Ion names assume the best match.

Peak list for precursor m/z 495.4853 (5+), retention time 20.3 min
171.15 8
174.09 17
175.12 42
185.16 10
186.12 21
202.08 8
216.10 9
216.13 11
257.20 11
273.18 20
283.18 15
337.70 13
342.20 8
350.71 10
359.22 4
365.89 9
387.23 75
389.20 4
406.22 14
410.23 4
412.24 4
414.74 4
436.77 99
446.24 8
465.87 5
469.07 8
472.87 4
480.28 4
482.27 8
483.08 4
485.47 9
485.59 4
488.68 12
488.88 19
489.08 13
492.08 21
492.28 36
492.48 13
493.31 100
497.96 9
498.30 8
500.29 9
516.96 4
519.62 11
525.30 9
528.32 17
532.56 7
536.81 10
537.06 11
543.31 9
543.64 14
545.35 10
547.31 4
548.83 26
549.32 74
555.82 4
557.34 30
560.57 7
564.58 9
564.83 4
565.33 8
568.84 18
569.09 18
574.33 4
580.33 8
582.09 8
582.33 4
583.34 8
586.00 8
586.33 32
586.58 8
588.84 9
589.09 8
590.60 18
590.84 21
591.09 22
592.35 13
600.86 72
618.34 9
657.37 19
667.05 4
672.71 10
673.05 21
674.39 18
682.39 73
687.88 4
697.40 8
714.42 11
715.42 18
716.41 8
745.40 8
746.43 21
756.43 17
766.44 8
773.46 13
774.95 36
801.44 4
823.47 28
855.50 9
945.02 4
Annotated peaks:
  175.12 y(1) +R
  545.35 y(4) +TIR
  273.18 y(4)^2+
  674.39 y(5) +E
  337.70 y(5)^2+
  773.46 y(6) +V
  387.23 y(6)^2+
  436.77 y(7)^2+ +V
  493.31 y(8)^2+ +L
  557.34 y(9)^2+ +Q
  600.86 y(10)^2+ +S
  682.39 y(11)^2+ +Y
  746.43 y(12)^2+ +K
  497.96 y(12)^3+
  774.95 y(13)^2+ +G
  516.96 y(13)^3+
  823.47 y(14)^2+ +P
  549.32 y(14)^3+
  672.71 y(17)^3+ +KNQ
  715.42 y(18)^3+ +K
  202.08 b(2) +NS
  350.71 b(6)^2+
  414.74 b(7)^2+ +Q
  555.82 b(10)^2+ +PGK
  801.44 b(14)^2+
  528.32 y(4)-NH3
  657.37 y(5)-NH3
  756.43 y(6)-NH3
  855.50 y(7)-NH3
  548.83 y(9)-NH3^2+
  592.35 y(10)-NH3^2+
  766.44 y(13)-NH3^2+
  342.20 b(6)-NH3^2+
  406.22 b(7)-NH3^2+
  547.31 b(10)-NH3^2+
  174.09 a(2)
  492.08 precursor-NH3^5+
  186.12 int. GK
  216.10 int. SQ
  216.13 int. SK
  257.20 int. KK
  283.18 int. PGK
  446.24 int. PGKY
  492.28 precursor-NH3^5+ 13C
  492.48 precursor-NH3^5+ 13C2
  673.05 y(17)^3+ 13C
Sequence: NSKKKNQPGKYSQLVVETIRR
Estimated confidence: high, 99%
Formula: C107H185N35O32
Calculated mass: 2472.3925 Da
Explained intensity: 69%
From protein: Histone H1.10 (H1-10, Q92522)
Position in protein: 38-58
Protein's organism: Homo sapiens
Measured neutral mass: 2472.390 Da
Residues whose order the peaks leave open: N1-S2, K5-N6, T18-R20

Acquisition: The biological source of the sample is Homo sapiens. Sample conditions: clinical group: rheumatoid arthritis; material: CD14+ monocytes; method: LC-MS/MS Q Exactive. The proteins had been digested by trypsin. Fragmentation by HCD.